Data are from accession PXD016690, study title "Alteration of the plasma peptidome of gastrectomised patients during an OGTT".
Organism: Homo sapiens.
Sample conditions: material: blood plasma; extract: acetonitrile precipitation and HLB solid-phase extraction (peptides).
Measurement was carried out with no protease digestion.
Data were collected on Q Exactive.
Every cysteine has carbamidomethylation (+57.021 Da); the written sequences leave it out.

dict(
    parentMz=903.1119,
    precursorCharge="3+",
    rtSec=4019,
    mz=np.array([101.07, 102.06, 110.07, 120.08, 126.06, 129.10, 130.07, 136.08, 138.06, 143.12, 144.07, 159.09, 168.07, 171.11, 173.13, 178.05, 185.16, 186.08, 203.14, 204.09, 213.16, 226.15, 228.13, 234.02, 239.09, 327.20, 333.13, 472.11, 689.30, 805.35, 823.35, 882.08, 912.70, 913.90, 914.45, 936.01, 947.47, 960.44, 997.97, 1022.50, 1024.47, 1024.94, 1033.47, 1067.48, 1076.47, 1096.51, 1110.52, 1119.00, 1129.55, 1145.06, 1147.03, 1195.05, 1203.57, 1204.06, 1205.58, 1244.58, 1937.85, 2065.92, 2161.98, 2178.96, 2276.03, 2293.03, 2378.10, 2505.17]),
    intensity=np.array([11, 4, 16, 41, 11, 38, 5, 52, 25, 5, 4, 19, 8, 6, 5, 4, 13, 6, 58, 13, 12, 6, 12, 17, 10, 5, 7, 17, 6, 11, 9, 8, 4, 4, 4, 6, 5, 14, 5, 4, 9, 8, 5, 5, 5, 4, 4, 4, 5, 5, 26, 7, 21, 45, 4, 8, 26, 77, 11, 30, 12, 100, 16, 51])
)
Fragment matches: [(203.14, "y2 +IA"), (823.35, "b7"), (1067.48, "b9 +PF"), (805.35, "b13(2+)"), (1937.85, "b16 +QSL"), (2065.92, "b17 +Q"), (1033.47, "b17(2+)"), (2178.96, "b18 +I"), (2293.03, "b20 +GG"), (1147.03, "b20(2+)"), (1203.57, "b21(2+) +L"), (2505.17, "b22 +V"), (960.44, "b16-H2O(2+)"), (1024.47, "b17-H2O(2+)"), (1024.94, "b17-NH3(2+)"), (2161.98, "b18-NH3"), (2276.03, "b20-NH3"), (1195.05, "b21-NH3(2+)"), (1244.58, "b22-NH3(2+)"), (102.06, "a1"), (143.12, "int(IG-CO)"), (171.11, "int(IG)"), (185.16, "int(LV-CO)"), (213.16, "int(LV)"), (226.15, "int(PK)"), (228.13, "int(IGG)"), (327.20, "int(GGLV)"), (101.07, "Q immonium"), (110.07, "H immonium"), (120.08, "F immonium"), (136.08, "Y immonium")]
Suggested sequence: ESPKEHDPFTYDYQSLQIGGLVIA (fairly confident, 90%)
Modifications: none | Elemental formula: C123H183N29O40 | Calculated monoisotopic mass: 2706.3177 Da | Precursor error: -1.4 ppm | Matched intensity: 67% | Protein: Phospholemman (FXYD1, O00168) | Residues: 21-44 | Species: Homo sapiens